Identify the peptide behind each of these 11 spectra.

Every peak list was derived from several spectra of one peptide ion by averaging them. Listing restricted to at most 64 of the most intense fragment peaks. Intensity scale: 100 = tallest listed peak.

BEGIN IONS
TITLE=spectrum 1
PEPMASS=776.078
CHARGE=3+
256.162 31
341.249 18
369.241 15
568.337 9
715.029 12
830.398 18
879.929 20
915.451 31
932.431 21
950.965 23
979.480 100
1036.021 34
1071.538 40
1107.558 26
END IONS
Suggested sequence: IAALGAAVNLVQC[Carbamidomethyl]LPTNSDRDK [0.90]
Ion assignments: 932.431 -> y8+; 830.398 -> y14++; 879.929 -> y15++; 915.451 -> y16++; 950.965 -> y17++; 979.480 -> y18++; 1036.021 -> y19++; 1071.538 -> y20++; 256.162 -> b3+; 369.241 -> b4+; 568.337 -> b7+; 341.249 -> a4+

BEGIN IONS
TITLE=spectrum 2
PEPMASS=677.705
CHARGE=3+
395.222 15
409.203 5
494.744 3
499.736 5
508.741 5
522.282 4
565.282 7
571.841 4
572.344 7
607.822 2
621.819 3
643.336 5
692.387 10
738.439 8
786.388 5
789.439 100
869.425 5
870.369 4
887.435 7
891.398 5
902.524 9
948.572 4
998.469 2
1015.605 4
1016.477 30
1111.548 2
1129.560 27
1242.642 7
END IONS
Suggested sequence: KLGGTVDDTELIPGLIFDK [0.90]
Ion assignments: 409.203 -> y3+; 522.282 -> y4+; 692.387 -> y6+; 789.439 -> y7+; 395.222 -> y7++; 902.524 -> y8+; 1015.605 -> y9+; 786.388 -> b8+; 887.435 -> b9+; 1016.477 -> b10+; 508.741 -> b10++; 1129.560 -> b11+; 565.282 -> b11++; 1242.642 -> b12+; 621.819 -> b12++; 869.425 -> b9-H2O+; 998.469 -> b10-H2O+; 499.736 -> b10-H2O++; 1111.548 -> b11-H2O+; 643.336 -> PGLIFD internal

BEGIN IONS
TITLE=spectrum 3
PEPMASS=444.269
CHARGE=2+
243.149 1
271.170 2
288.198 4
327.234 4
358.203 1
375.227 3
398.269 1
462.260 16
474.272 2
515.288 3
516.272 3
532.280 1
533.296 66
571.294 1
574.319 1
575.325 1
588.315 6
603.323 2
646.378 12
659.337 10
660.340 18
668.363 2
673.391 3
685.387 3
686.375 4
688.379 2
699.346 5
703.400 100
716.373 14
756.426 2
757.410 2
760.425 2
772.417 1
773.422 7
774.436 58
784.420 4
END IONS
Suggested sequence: LAGIASSIR [0.99]
Ion assignments: 288.198 -> y2+; 375.227 -> y3+; 462.260 -> y4+; 533.296 -> y5+; 646.378 -> y6+; 703.400 -> y7+; 774.436 -> y8+; 271.170 -> y2-NH3+; 358.203 -> y3-NH3+; 515.288 -> y5-H2O+; 516.272 -> y5-NH3+; 685.387 -> y7-H2O+; 686.375 -> y7-NH3+; 756.426 -> y8-H2O+; 757.410 -> y8-NH3+

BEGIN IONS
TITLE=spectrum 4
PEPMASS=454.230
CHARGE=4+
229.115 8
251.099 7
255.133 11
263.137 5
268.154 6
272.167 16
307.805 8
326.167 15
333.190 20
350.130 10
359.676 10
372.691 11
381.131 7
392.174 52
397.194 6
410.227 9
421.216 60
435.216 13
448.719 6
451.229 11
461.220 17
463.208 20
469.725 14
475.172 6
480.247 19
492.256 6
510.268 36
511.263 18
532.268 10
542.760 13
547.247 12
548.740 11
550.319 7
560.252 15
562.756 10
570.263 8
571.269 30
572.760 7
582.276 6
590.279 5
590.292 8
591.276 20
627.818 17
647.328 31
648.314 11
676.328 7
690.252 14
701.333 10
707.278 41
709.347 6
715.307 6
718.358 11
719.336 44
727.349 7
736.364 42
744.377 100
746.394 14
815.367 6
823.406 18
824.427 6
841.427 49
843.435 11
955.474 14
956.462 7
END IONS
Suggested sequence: IDYAPLGENPPHTHPR [0.99]
Ion assignments: 272.167 -> y2+; 510.268 -> y4+; 647.328 -> y5+; 744.377 -> y6+; 372.691 -> y6++; 841.427 -> y7+; 421.216 -> y7++; 955.474 -> y8+; 542.760 -> y9++; 571.269 -> y10++; 627.818 -> y11++; 676.328 -> y12++; 451.229 -> y12+++; 397.194 -> y14++++; 229.115 -> b2+; 392.174 -> b3+; 463.208 -> b4+; 560.252 -> b5+; 547.247 -> b15+++; 492.256 -> y4-H2O+; 727.349 -> y6-NH3+; 823.406 -> y7-H2O+; 469.725 -> y8-NH3++; 562.756 -> y10-NH3++; 435.216 -> a4+; 532.268 -> a5+; 350.130 -> DYA internal; 570.263 -> PPHTH internal; 511.263 -> y4+ isotope; 956.462 -> y8+ isotope

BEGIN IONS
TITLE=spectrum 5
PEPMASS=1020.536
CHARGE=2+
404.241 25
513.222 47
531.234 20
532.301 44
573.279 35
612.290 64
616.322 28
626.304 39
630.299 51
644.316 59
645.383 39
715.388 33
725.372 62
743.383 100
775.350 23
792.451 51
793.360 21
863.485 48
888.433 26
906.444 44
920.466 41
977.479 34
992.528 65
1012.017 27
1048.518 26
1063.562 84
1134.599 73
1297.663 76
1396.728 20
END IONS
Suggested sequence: ISIGSDAVYAAEAFLQTGVK [0.99]
Ion assignments: 404.241 -> y4+; 532.301 -> y5+; 645.383 -> y6+; 792.451 -> y7+; 863.485 -> y8+; 992.528 -> y9+; 1063.562 -> y10+; 1134.599 -> y11+; 1297.663 -> y12+; 1396.728 -> y13+; 920.466 -> y18++; 573.279 -> b6+; 644.316 -> b7+; 743.383 -> b8+; 906.444 -> b9+; 977.479 -> b10+; 1048.518 -> b11+; 626.304 -> b7-H2O+; 725.372 -> b8-H2O+; 888.433 -> b9-H2O+; 616.322 -> a7+; 715.388 -> a8+; 1012.017 -> parent-NH3++

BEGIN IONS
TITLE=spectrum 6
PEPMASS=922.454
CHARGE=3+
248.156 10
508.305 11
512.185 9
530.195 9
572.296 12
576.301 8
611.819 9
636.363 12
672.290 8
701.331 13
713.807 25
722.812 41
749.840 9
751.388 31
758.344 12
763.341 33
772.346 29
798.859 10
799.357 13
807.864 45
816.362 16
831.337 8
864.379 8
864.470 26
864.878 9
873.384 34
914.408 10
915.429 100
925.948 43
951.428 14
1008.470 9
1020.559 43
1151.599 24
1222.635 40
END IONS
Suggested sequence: KQESVEDVPC[Carbamidomethyl]GNTVAMVGLDQFITK [0.99]
Ion assignments: 248.156 -> y2+; 508.305 -> y4+; 636.363 -> y5+; 751.388 -> y6+; 864.470 -> y7+; 1020.559 -> y9+; 1151.599 -> y10+; 576.301 -> y10++; 1222.635 -> y11+; 611.819 -> y11++; 925.948 -> y17++; 572.296 -> b5+; 701.331 -> b6+; 816.362 -> b7+; 915.429 -> b8+; 672.290 -> b12++; 722.812 -> b13++; 772.346 -> b14++; 807.864 -> b15++; 873.384 -> b16++; 951.428 -> b18++; 713.807 -> b13-H2O++; 763.341 -> b14-H2O++; 798.859 -> b15-H2O++; 864.379 -> b16-H2O++; 864.878 -> b16-NH3++; 914.408 -> b17-NH3++; 530.195 -> PC[Carbamidomethyl]GNT internal; 799.357 -> b15-H2O++ isotope

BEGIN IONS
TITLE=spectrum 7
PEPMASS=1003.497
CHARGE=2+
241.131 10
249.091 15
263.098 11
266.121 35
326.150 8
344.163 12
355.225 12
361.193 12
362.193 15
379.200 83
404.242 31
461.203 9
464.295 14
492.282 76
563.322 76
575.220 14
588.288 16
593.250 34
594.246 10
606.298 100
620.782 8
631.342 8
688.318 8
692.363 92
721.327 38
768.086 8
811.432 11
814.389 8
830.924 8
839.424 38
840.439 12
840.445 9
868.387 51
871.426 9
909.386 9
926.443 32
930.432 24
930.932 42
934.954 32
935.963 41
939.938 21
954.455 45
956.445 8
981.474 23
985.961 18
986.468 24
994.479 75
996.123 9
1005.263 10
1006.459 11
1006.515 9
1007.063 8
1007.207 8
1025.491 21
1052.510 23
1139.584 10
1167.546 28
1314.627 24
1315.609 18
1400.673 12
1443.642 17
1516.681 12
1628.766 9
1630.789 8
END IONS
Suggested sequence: HQLLAEFDALFDSDKEK [0.99]
Ion assignments: 404.242 -> y3+; 606.298 -> y5+; 721.327 -> y6+; 868.387 -> y7+; 981.474 -> y8+; 1052.510 -> y9+; 1167.546 -> y10+; 1443.642 -> y12+; 814.389 -> y14++; 934.954 -> y16++; 266.121 -> b2+; 379.200 -> b3+; 492.282 -> b4+; 563.322 -> b5+; 692.363 -> b6+; 839.424 -> b7+; 954.455 -> b8+; 1025.491 -> b9+; 1400.673 -> b12+; 930.432 -> b16++; 588.288 -> y5-H2O+; 926.443 -> y16-NH3++; 249.091 -> b2-NH3+; 361.193 -> b3-H2O+; 464.295 -> a4+; 811.432 -> a7+; 994.479 -> parent-H2O++; 263.098 -> FD internal; 355.225 -> QLL internal; 840.439 -> b7+ isotope; 930.932 -> b16++ isotope

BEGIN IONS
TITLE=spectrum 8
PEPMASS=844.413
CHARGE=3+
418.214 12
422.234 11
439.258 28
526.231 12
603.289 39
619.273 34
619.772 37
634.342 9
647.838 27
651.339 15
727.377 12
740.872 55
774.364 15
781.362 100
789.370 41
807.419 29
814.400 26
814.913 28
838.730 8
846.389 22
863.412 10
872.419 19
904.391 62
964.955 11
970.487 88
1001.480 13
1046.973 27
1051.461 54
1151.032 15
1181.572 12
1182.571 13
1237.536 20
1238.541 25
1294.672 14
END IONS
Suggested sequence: KNPVPDVGYPGGLWFDWANWGR [0.99]
Ion assignments: 418.214 -> y3+; 603.289 -> y5+; 789.370 -> y6+; 904.391 -> y7+; 1051.461 -> y8+; 526.231 -> y8++; 1237.536 -> y9+; 619.273 -> y9++; 781.362 -> y13++; 1046.973 -> y18++; 439.258 -> b4+; 651.339 -> b6+; 807.419 -> b8+; 970.487 -> b9+; 1181.572 -> b12+; 1294.672 -> b13+; 647.838 -> b13++; 740.872 -> b14++; 814.400 -> b15++; 964.955 -> b17++; 422.234 -> b4-NH3+; 863.412 -> b16-NH3++; 838.730 -> parent-NH3+++; 619.772 -> y9++ isotope; 814.913 -> b15++ isotope; 1182.571 -> b12+ isotope; 1238.541 -> y9+ isotope

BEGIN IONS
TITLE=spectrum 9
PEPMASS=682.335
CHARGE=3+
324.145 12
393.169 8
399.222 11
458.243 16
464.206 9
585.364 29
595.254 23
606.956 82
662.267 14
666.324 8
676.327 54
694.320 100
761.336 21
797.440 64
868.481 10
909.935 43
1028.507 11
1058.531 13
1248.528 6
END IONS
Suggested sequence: HWDGVVPPEC[Carbamidomethyl]APDPSILR [0.90]
Ion assignments: 585.364 -> y5+; 797.440 -> y7+; 399.222 -> y7++; 868.481 -> y8+; 1028.507 -> y9+; 676.327 -> y12++; 324.145 -> b2+; 595.254 -> b5+; 694.320 -> b6+; 1248.528 -> b11+; 666.324 -> a6+

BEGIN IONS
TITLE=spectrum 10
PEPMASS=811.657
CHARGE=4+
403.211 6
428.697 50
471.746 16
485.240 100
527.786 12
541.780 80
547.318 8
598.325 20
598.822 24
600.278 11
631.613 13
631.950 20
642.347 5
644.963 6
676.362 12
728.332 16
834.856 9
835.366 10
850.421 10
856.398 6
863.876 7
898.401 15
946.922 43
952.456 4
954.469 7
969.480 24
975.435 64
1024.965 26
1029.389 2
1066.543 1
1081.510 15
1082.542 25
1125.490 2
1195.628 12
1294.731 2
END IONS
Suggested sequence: HPEHVQQLILVGPAGFSSETEHSSEWLTK [0.90]
Ion assignments: 547.318 -> y4+; 676.362 -> y5+; 850.421 -> y7+; 898.401 -> y16++; 946.922 -> y17++; 631.613 -> y17+++; 975.435 -> y18++; 1024.965 -> y19++; 1081.510 -> y20++; 600.278 -> b5+; 728.332 -> b6+; 856.398 -> b7+; 428.697 -> b7++; 969.480 -> b8+; 485.240 -> b8++; 1082.542 -> b9+; 541.780 -> b9++; 1195.628 -> b10+; 598.325 -> b10++; 1294.731 -> b11+; 952.456 -> b8-NH3+; 598.822 -> b10++ isotope; 631.950 -> y17+++ isotope

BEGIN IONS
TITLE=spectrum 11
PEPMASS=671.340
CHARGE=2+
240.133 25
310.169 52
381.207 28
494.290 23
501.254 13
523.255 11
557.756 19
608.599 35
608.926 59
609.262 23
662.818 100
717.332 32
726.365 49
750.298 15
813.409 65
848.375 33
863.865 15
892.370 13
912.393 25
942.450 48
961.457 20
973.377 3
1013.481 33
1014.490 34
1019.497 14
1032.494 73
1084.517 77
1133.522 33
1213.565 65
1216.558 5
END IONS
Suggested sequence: KEAAESTMIAYK [0.99]
Ion assignments: 310.169 -> y2+; 381.207 -> y3+; 494.290 -> y4+; 726.365 -> y6+; 813.409 -> y7+; 942.450 -> y8+; 1013.481 -> y9+; 1084.517 -> y10+; 1213.565 -> y11+; 717.332 -> b7+; 848.375 -> b8+; 961.457 -> b9+; 1032.494 -> b10+; 240.133 -> b2-H2O+; 1014.490 -> b10-H2O+; 662.818 -> parent-NH3++

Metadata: The sample material stems from Zea mays. Fragmentation used: CID.